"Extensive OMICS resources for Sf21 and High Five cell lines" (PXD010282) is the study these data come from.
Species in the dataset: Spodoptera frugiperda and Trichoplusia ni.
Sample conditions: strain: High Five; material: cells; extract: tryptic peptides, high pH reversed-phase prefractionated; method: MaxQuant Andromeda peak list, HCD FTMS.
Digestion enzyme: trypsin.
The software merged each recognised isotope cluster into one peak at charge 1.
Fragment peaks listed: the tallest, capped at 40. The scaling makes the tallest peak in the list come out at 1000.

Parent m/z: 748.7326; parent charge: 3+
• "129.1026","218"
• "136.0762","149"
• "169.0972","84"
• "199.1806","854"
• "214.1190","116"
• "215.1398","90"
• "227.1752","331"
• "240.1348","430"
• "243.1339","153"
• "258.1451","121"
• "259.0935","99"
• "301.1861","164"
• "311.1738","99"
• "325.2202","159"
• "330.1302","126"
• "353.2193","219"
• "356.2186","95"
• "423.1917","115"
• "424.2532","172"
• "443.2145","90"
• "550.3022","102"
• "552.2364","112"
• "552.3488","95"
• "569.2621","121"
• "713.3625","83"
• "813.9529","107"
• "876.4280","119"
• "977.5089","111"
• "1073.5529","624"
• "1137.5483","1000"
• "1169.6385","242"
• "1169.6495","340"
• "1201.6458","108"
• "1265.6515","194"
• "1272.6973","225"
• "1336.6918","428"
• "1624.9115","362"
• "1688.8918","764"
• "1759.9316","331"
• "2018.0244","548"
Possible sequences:
1. IIEEAPAAIAKPEVFIEM(ox)EK: 90%
Monoisotopic mass: 2243.1759 Da | Precursor mass error: +0.0 ppm | Backbone bonds with an ion: 9 of 19 | Protein's organism: Trichoplusia ni | Neutral mass: 2243.176 Da | Stretches of unproven order: P6-I9, P12-I16, M18-K20
Marked peaks: y3 423.19; y4 552.24; y9 1137.55; y10 1265.65; y11 1336.69; y15 1688.89; y16 1759.93; y18 2018.02; b2 227.18; b3 356.22; y1-H2O 129.10; y2-H2O 258.15; y9-CH4SO 1073.55; y10-CH4SO 1201.65; a2 199.18; int. AP 169.10; int. IE-CO 215.14; int. APA 240.13; int. IE 243.13; int. EE 259.09; int. APAA 311.17; int. EEA 330.13; int. PAAI 353.22; int. PAAIA 424.25; int. IEEA 443.21; int. PAAIAK 552.35